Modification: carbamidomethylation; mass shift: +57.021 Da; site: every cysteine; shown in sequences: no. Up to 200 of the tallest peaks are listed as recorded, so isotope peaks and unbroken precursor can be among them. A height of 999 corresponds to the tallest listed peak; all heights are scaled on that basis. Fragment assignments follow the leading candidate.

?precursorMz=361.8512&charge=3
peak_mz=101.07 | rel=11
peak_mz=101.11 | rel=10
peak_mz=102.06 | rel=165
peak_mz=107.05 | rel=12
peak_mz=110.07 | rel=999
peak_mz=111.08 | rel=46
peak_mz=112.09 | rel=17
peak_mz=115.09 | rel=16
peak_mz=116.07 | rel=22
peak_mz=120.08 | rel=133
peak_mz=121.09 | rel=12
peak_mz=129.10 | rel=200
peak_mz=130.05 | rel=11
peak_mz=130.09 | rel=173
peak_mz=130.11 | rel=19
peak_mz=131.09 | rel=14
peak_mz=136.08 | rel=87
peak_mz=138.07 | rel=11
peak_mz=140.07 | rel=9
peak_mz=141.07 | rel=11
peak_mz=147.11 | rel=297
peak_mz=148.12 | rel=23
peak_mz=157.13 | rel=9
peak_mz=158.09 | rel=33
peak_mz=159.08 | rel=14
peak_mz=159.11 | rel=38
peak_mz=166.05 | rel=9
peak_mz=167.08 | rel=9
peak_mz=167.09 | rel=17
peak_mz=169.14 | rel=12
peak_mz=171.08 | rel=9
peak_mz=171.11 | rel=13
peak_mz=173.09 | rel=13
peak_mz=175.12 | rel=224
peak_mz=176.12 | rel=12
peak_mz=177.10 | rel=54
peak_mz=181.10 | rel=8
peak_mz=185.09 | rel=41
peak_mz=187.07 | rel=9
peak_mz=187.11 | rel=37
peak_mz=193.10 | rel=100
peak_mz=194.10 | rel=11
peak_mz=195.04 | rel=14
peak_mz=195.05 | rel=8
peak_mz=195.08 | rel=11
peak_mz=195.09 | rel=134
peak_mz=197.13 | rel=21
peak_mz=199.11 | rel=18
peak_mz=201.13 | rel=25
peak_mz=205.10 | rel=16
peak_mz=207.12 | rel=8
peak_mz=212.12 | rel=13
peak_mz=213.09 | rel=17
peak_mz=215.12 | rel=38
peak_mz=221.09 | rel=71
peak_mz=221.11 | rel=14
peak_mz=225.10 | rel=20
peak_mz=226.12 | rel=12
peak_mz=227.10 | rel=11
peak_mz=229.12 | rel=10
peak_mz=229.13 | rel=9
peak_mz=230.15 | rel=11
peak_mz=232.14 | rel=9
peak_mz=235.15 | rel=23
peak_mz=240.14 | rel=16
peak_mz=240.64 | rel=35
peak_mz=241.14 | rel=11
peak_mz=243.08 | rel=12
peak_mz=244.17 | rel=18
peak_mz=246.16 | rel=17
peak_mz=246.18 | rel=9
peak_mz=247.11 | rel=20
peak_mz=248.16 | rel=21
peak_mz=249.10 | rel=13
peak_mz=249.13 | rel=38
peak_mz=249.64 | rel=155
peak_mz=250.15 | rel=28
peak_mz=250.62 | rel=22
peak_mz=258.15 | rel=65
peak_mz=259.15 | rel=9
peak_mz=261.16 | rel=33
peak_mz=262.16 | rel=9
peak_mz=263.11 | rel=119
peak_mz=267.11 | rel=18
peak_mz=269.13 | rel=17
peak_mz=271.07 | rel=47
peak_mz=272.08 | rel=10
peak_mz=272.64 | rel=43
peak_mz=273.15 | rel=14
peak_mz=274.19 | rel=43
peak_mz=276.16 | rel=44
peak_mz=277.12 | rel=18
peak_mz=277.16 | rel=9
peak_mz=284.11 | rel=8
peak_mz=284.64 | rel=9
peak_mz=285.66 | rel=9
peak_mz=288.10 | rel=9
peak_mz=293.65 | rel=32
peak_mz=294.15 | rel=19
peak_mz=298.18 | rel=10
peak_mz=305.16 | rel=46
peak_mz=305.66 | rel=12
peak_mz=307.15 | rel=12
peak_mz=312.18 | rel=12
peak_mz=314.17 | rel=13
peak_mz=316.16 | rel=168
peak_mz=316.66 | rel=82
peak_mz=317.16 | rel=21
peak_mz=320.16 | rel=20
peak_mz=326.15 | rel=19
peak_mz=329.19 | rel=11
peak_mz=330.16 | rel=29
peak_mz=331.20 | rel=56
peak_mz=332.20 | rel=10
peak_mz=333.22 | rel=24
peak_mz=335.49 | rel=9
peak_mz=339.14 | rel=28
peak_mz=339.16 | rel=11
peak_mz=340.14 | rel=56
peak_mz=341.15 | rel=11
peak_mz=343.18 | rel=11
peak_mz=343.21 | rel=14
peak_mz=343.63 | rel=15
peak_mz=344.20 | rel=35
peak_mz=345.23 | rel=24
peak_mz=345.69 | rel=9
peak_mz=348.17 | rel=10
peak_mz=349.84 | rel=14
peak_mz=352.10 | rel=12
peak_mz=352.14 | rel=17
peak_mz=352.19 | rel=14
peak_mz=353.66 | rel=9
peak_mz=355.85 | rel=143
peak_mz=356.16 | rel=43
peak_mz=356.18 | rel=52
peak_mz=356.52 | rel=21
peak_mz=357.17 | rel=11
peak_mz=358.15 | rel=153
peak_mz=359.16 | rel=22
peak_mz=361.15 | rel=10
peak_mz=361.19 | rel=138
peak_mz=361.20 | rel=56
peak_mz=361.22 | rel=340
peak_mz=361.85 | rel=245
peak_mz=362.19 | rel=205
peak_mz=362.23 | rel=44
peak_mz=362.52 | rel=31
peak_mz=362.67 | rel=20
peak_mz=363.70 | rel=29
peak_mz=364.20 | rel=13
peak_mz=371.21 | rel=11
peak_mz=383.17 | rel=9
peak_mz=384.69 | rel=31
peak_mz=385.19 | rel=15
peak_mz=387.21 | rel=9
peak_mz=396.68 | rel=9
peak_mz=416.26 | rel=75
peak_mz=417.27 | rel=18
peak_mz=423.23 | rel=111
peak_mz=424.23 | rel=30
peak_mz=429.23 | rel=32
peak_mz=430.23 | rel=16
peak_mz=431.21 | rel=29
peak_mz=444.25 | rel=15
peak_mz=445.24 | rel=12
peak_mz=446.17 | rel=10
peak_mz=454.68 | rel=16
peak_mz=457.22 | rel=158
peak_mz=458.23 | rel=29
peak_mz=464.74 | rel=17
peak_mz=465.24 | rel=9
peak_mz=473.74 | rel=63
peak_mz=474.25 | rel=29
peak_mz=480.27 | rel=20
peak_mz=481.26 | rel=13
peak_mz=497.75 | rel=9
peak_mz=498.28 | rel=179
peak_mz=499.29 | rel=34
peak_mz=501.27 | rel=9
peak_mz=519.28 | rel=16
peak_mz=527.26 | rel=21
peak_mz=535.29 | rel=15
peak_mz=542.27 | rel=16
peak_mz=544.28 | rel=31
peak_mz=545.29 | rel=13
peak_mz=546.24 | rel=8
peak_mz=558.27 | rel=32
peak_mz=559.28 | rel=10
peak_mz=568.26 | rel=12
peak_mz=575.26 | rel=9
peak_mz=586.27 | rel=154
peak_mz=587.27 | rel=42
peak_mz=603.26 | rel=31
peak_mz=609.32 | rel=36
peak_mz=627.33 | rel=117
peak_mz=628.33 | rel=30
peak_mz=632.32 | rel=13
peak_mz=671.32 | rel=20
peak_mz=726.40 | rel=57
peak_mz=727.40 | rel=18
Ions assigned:
175.12: y1 +R
274.19: y2 +V
498.28: y4 +HS
249.64: y4 2+
627.33: y5 +E
314.17: y5 2+
726.40: y6 +V
363.70: y6 2+
445.24: y7 2+ +Y
473.74: y8 2+ +G
195.09: b2 +HG
358.15: b3 +Y
457.22: b4 +V
586.27: b5 +E
158.09: y1-NH3
343.21: y3-H2O
344.20: y3-NH3
480.27: y4-H2O
481.26: y4-NH3
240.64: y4-H2O 2+
609.32: y5-H2O
305.16: y5-H2O 2+
464.74: y8-H2O 2+
340.14: b3-H2O
568.26: b5-H2O
396.68: b7-H2O 2+
167.09: a2
330.16: a3
429.23: a4
558.27: a5
355.85: p-H2O 3+
361.85: p 3+
542.27: p 2+
159.11: internal SV-CO
187.11: internal SV
193.10: internal GY-CO
201.13: internal VE-CO
221.09: internal GY
225.10: internal HS
229.12: internal VE
249.10: internal EH-H2O
267.11: internal EH
320.16: internal GYV
102.06: imm. E
110.07: imm. H
112.09: imm. R-NH3
136.08: imm. Y
111.08: imm. H M+1
176.12: y1 M+1
194.10: internal GY-CO M+1
241.14: y4-H2O 2+ M+1
250.15: y4 2+ M+1
305.66: y5-H2O 2+ M+1
341.15: b3-H2O M+1
356.18: p-H2O 3+ M+1
356.52: p-H2O 3+ M+2
359.16: b3 M+1
362.19: p 3+ M+1
362.52: p 3+ M+2
364.20: y6 2+ M+1
430.23: a4 M+1
458.23: b4 M+1
465.24: y8-H2O 2+ M+1
474.25: y8 2+ M+1
499.29: y4 M+1
559.28: a5 M+1
587.27: b5 M+1
628.33: y5 M+1
727.40: y6 M+1
Likeliest peptide: HGYVEHSVR
How sure: 99%
Next best: n/a
Mods: none
Calculated monoisotopic mass: 1082.5257 Da
Share of listed intensity explained: 54%
Bond coverage: 7 of 8
Protein match: Haptoglobin (HP, P00738)
Organism: Homo sapiens
Precursor neutral mass: 1082.532 Da

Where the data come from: Species of origin: Homo sapiens. Peptides were fragmented with HCD.